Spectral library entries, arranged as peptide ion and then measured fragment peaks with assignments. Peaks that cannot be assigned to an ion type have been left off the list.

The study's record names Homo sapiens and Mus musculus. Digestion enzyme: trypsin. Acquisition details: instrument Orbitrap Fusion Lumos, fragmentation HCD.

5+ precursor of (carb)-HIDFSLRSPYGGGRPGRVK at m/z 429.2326
    147.113:18 y1
    153.077:50 a1
    173.129:22 SL-CO internal
    181.072:61 b1
    201.123:26 SL internal
    235.108:22 FS internal
    276.172:18 y8^3
    294.156:32 b2
    295.179:21 y9^3
    313.199:34 GRV internal
    328.172:16 GGGR internal
    357.225:29 SLR internal
    385.243:21 y7^2
    405.241:16 y8-NH3^2
    409.183:121 b3
    413.754:113 y8^2
    433.752:119 y9-NH3^2
    442.265:999 y9^2
    444.257:24 SLRS internal
    448.225:69 b7-NH3^2
    456.739:57 b7^2
    462.929:56 y13^3
    491.249:33 b8-H2O^2
    491.742:140 b8-NH3^2
    500.254:170 b8^2
    500.624:175 y14^3
    523.797:104 y10^2
    528.257:14 a4
    529.634:230 y15^3
    539.331:18 y5-NH3
    556.252:56 b4
    556.357:87 y5
    572.322:16 y11^2
    578.657:56 y16^3
    615.838:25 y12^2
    616.999:77 y17^3
    625.273:13 b5-H2O
    643.284:14 b5
Confidence: very likely

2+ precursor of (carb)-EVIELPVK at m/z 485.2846
    145.061:290 a1
    147.113:210 y1
    169.134:44 PV-CO internal
    173.056:762 b1
    185.165:69 VI-CO internal
    197.128:64 PV internal
    213.160:54 VI internal
    215.139:65 IE-CO internal
    243.134:116 IE internal
    244.129:48 a2
    246.181:46 y2
    272.124:264 b2
    310.213:25 LPV internal
    324.192:38 VIE-H2O internal
    325.223:37 y3-H2O
    340.187:30 ELP internal
    342.203:66 VIE internal
    343.234:803 y3
    349.726:75 y6^2
    385.210:32 b3
    438.308:22 y4-H2O
    439.255:26 ELPV internal
    456.318:388 y4
    514.250:27 b4
    567.350:123 y5-H2O
    585.360:639 y5
    698.444:999 y6
    797.512:585 y7
Confidence: very likely